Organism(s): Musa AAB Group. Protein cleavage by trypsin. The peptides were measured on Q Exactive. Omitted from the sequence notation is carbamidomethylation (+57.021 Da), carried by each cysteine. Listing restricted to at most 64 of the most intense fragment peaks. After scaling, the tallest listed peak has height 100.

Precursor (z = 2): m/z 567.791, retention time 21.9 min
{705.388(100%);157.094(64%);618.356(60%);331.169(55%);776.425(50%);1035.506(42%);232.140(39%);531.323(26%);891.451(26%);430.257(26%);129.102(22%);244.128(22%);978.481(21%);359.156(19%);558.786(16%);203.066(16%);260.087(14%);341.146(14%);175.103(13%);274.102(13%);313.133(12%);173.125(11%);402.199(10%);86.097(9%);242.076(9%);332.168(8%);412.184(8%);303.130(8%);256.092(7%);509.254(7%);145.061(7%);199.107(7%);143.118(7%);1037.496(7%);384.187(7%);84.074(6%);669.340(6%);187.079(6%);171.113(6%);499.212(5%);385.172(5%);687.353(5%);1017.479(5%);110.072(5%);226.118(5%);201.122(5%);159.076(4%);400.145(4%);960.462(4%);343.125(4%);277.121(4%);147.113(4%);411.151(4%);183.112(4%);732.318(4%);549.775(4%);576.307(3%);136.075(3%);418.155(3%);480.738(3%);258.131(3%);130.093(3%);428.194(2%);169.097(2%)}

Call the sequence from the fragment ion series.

For the precursor at m/z 567.791 in charge state 2+, the neutral mass is 1133.567 Da.

y-ion ladder, read starting at the C-terminus, from H2O plus a proton (19.018):
y2 232.140: +213.122 = a gap that may be G + R, or N + V (this step gives no order)
y 531.323: +299.183 = a gap that may be L/I + W (this step gives no order)
y 618.356: +87.033 = S
y 705.388: +87.032 = S
y 776.425: +71.037 = A
y 891.451: +115.026 = D
y 978.481: +87.030 = S
y 1035.506: +57.025 = G
Whole peptide (MH+) minus the last y ion: 99.07 = V

b series, N-terminal residue first, counted from a proton (1.007):
b 157.094: +156.087 = a gap that may be R, or G + V (this step gives no order)
b 244.128: +87.034 = S
b 359.156: +115.028 = D
b 960.462: +601.306 = a gap (residues unknown)
How far from the last b ion to MH+ minus water? 156.10 = R

The complement of y 232.140 lies 57.02 from b 960.462: G

Partial sequence: VGSDASS{299.183}GR.

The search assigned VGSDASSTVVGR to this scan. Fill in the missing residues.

299.183 = TVV (calculated 299.185)
Calculated mass 1133.568 Da; observed 1133.567 Da.

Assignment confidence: firm, 99%
Annotation: a2 129.10, internal-GS 145.06, b2 157.09, internal-AS 159.08, internal-TV-H2O 183.11, internal-TV 201.12, internal-SD 203.07, b3-H2O 226.12, y2 232.14, internal-GSD-H2O 242.08, b3 244.13, internal-SDA-H2O 256.09, internal-GSD 260.09, internal-SDA 274.10, b4-H2O 341.15, b4 359.16, b5-H2O 412.18, y10-H2O 2+ 480.74, b6-H2O 499.21, y11-H2O 2+ 509.25, y5 531.32, precursor-H2O 2+ 558.79, y6 618.36, y7 705.39, y8 776.43, y9 891.45, b11 960.46, y10 978.48, y11 1035.51